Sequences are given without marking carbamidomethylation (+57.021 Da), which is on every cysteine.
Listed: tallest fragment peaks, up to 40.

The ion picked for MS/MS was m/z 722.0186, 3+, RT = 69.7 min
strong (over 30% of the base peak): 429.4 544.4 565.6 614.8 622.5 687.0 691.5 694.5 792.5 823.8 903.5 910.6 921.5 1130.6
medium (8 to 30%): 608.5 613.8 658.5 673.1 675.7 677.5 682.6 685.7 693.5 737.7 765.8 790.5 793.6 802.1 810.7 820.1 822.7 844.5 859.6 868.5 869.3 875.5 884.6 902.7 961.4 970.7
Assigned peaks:
  687.0 b11 2+
  921.5 y8
  792.5 y7
  691.5 y6
  622.5 b10 2+
  429.4 y4
  694.5 b6
  1130.6 b9
  544.4 y5
  677.5 b6-NH3
  970.7 b8
  793.6 y7 isotope
  868.5 b14 2+
  859.6 b14-H2O 2+
  737.7 b12 2+
  802.1 b13-H2O 2+
Assignment: TTHIQLEFCIETFDPNAK
Estimated confidence: 0.99
Precursor mass error: +1.5 ppm | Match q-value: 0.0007

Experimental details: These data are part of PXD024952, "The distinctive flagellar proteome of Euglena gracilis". This one is from Euglena gracilis. Recorded for this sample: strain: Z1; medium: Hutner's medium; material: flagellar fraction. Digestion enzyme: trypsin. Acquired on LTQ Orbitrap Velos with CID. MS2 resolution: low (0.5 m/z tolerance).